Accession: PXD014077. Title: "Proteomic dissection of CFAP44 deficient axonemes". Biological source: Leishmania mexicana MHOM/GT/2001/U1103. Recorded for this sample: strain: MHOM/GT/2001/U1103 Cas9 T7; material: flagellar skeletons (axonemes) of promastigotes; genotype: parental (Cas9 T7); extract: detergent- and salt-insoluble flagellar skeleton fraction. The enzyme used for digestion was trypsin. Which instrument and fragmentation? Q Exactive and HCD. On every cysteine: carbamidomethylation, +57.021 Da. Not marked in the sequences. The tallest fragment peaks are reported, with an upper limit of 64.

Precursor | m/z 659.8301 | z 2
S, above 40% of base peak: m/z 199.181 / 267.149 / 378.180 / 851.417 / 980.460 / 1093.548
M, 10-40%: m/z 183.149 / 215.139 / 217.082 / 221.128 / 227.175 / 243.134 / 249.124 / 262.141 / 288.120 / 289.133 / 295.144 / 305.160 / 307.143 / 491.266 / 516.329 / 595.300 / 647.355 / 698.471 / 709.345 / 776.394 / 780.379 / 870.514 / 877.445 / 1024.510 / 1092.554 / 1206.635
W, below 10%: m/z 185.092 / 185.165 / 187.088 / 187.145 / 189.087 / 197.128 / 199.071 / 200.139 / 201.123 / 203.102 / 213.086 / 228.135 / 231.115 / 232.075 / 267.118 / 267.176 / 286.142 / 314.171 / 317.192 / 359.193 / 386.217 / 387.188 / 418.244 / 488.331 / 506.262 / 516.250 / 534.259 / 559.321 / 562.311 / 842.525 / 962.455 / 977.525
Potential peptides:
1. FFFTEGVIACK, very high, 99%
PTMs: only the fixed ones | Calculated mass: 1317.6427 Da | Matched intensity: 35% | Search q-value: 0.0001 | Observed mass: 1317.646 Da
What each peak is: 267.149 a2, 378.180 y3, 307.143 y2, 295.144 b2, 647.355 y6, 491.266 y4, 877.445 y8, 1024.510 y9, 288.120 int(TEG), 289.133 y2-18, 776.394 y7, 387.188 int(TEGV), 286.142 int(EGV)